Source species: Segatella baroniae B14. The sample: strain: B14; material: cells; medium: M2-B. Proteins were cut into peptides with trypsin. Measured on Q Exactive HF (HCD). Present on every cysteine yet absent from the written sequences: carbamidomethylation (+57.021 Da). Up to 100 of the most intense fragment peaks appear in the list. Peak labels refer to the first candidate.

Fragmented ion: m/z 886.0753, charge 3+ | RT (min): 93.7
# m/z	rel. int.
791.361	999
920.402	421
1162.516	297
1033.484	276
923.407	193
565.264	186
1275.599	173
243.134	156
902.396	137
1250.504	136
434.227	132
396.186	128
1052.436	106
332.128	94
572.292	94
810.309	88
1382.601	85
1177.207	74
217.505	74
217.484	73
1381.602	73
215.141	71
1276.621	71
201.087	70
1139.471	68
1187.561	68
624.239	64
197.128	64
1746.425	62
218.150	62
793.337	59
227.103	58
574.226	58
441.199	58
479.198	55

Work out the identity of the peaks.
mz,ion
201.087,b2
215.141,int. LE-CO
218.150,y2
227.103,int. EP
243.134,int. LE
332.128,b3
396.186,y7++
434.227,y4
565.264,y5
624.239,b5
791.361,y7
810.309,b6
902.396,y8-H2O
920.402,y8
923.407,b7
1033.484,y9
1052.436,b8
1139.471,b9
1162.516,y10
1250.504,b10-H2O
1275.599,y11
1381.602,b11
1382.601,b11 isotope

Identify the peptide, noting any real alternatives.
AEMYEWLESELLEIEPEMSEAK
Conf.: very strong

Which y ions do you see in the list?
y2, y4, y5, y7, y8, y9, y10 and y11.

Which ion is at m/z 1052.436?
The ion b8 accounts for m/z 1052.436: the first 8 residues (AEMYEWLE), charge 1+.

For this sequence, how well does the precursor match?
Error +2.6 ppm vs. calculated m/z 886.0730.

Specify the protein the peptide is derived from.
Outer membrane protein (PBR_0331, D8DXY2), residues 181 to 202.